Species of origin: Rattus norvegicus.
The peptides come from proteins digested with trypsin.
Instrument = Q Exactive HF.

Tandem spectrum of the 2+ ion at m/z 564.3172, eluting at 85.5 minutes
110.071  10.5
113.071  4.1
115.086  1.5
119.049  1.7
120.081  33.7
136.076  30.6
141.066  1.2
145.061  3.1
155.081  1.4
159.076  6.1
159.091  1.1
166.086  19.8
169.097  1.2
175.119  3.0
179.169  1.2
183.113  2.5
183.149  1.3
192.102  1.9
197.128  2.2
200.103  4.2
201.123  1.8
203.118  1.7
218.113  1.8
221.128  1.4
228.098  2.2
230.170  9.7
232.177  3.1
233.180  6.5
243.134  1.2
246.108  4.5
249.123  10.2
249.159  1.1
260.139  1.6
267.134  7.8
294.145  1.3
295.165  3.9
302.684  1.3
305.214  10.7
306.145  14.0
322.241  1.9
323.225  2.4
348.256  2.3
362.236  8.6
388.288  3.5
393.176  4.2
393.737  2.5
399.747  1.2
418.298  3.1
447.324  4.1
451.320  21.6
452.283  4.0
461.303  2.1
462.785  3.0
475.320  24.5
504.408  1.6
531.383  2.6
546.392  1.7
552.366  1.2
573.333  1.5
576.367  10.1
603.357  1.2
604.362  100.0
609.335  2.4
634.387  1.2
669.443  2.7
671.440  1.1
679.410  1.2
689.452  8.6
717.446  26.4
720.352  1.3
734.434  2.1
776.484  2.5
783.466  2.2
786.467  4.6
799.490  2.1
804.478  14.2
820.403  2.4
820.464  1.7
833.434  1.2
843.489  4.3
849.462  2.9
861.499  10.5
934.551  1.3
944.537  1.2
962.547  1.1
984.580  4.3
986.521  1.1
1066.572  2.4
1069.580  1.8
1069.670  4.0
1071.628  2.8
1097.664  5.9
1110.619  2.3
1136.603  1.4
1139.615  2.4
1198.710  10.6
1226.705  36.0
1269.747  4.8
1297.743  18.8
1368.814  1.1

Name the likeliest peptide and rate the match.
[TMTpro]-GLEISGTF
Reliability: 99%

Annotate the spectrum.
immonium F (120.08) | GT-H2O internal (141.07) | SG internal (145.06) | GT internal (159.08) | y1 (166.09) | IS-H2O internal (183.11) | IS internal (201.12) | SGT-H2O internal (228.10) | LE internal (243.13) | SGT internal (246.11) | y2-H2O (249.12) | y2 (267.13) | whole tag (305.21) | y3-H2O (306.15) | b1 (362.24) | y4-H2O (393.18) | a2 (447.32) | b2 (475.32) | a3 (576.37) | b3 (604.36) | a4 (689.45) | b4 (717.45) | a5 (776.48) | b5-H2O (786.47) | b5 (804.48) | b6-H2O (843.49) | b6 (861.50) | a7 (934.55) | b7-H2O (944.54) | b7 (962.55)

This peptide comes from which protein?
AP-1 complex subunit beta-1 (Ap1b1, P52303), residues 734 to 741; the same sequence is also encoded elsewhere (other genes: 1).

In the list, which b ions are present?
b1, b2, b3, b4, b5, b6 and b7.

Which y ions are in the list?
y1 and y2.

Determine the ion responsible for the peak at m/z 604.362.
m/z 604.362 represents b3, namely the first 3 residues (GLE), charge 1+.